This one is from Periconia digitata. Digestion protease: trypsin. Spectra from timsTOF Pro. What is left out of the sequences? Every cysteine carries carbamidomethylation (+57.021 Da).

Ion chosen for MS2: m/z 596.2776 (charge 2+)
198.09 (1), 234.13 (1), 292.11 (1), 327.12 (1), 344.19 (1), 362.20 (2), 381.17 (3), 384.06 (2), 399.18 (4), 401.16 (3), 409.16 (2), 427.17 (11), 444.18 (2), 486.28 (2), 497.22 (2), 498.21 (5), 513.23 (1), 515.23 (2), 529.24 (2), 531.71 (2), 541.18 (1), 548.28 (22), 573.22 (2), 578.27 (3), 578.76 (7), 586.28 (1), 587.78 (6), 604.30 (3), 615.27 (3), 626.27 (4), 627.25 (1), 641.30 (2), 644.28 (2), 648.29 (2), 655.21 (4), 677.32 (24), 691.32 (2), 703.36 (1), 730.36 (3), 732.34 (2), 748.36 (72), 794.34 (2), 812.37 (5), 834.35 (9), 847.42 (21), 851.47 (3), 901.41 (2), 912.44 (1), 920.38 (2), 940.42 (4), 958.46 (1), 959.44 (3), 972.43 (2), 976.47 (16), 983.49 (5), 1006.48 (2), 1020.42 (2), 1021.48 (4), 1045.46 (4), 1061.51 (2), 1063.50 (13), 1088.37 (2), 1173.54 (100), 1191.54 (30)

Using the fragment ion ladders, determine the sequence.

Since the precursor at m/z 596.2776 has charge 2+, its neutral mass is 1190.541 Da.

We read the y series from the C-terminus, starting from water plus a proton (19.018):
y? 362.20: +343.18 = an open gap
y? 548.28: +186.08 = W
y? 677.32: +129.04 = E
y? 748.36: +71.04 = A
y? 847.42: +99.06 = V
y? 976.47: +129.05 = E
y? 1063.50: +87.03 = S
Between the last y ion and the whole peptide (MH+): 128.05 = Q

b-ion series, N-terminus onward, starting at 1.007 (a proton):
b? 515.23: +514.22 = an open gap
b? 644.28: +129.05 = E
b? 1045.46: +401.18 = an open gap
Between the last b ion and the whole peptide (MH+ - H2O): 128.08 = K

From b 1045.46, y 362.20 and the neutral mass: 215.10 = maybe N + T, or Q + S; order not shown

Sequence with mass gaps: QSEVAEW{215.10}K.

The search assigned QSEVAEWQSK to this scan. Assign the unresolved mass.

Gap 215.10 -> QS (215.091)
Calculated mass 1190.557 Da; observed 1190.541 Da.

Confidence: confident
Fragment matches: 748.36 -> y6, 677.32 -> y5, 548.28 -> y4, 847.42 -> y7, 976.47 -> y8, 1063.50 -> y9, 427.17 -> b4-NH3, 498.21 -> b5-NH3, 940.42 -> b8-H2O, 626.27 -> b6-H2O, 1045.46 -> b9, 959.44 -> y8-NH3, 644.28 -> b6, 362.20 -> y3, 515.23 -> b5, 198.09 -> b2-H2O, 327.12 -> b3-H2O, 627.25 -> b6-NH3, 958.46 -> y8-H2O, 344.19 -> y3-H2O